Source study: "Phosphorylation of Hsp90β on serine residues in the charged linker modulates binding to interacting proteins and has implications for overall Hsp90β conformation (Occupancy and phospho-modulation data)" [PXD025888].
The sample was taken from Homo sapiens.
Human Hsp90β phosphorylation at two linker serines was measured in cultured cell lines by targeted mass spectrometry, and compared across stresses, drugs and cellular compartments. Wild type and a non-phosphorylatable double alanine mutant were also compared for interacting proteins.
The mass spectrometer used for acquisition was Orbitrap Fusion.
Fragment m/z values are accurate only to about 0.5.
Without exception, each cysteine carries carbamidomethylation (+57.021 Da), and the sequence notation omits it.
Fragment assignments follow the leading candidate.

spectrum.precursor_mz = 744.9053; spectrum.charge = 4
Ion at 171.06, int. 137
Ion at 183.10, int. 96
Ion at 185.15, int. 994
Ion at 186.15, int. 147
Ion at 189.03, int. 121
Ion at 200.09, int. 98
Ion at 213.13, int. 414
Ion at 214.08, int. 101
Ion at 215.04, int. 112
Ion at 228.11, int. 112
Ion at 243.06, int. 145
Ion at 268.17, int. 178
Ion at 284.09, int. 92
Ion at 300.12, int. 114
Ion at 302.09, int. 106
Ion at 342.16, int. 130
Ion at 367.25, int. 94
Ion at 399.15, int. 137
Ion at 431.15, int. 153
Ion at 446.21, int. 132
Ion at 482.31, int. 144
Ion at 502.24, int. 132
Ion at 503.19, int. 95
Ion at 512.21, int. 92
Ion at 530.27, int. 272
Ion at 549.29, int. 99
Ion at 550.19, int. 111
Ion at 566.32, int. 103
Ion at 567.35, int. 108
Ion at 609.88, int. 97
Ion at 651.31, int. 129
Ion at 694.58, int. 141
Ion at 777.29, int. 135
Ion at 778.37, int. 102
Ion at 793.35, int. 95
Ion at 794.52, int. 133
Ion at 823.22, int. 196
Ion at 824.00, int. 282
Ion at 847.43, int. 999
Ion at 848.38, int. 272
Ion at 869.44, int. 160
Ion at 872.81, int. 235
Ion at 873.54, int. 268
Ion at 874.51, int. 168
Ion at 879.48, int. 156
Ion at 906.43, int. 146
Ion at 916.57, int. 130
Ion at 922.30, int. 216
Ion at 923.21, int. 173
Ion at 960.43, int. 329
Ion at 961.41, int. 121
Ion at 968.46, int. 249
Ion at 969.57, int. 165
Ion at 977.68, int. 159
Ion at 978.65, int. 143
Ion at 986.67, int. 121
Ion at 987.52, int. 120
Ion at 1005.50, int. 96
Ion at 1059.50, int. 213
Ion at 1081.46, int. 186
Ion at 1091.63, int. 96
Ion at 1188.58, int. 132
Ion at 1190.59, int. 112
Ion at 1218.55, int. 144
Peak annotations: 268.17 [y2 +IK[Label:13C(6)15N(2)]] | 367.25 [y3 +V] | 482.31 [y4 +D] | 869.44 [y8] | 968.46 [y9 +V] | 1081.46 [y10 +L] | 1218.55 [y11 +H] | 986.67 [y18^2] | 213.13 [b2 +VL] | 342.16 [b3 +E] | 906.43 [b8] | 1005.50 [b9 +V] | 567.35 [b10^2 +Q] | 1190.59 [b22^2] | 651.31 [y6-17] | 185.15 [a2] | 922.30 [y25^3 or y17^2] | 969.57 [y9+i]
Peptide: VLEDGK[Label:13C(6)15N(2)]QQVQVVGLQEHLVNSADDVIK[Label:13C(6)15N(2)], 0.99
Chemical formula: C116[13C]12H214N32[15N]4O44 | Theoretical neutral mass: 2975.5899 Da | Error: +0.7 ppm | Matched intensity: 33% | Cleavages seen: 13 of 26 | Protein: Kinesin-like protein KIF2C (KIF2C, Q99661) | Protein's organism: Homo sapiens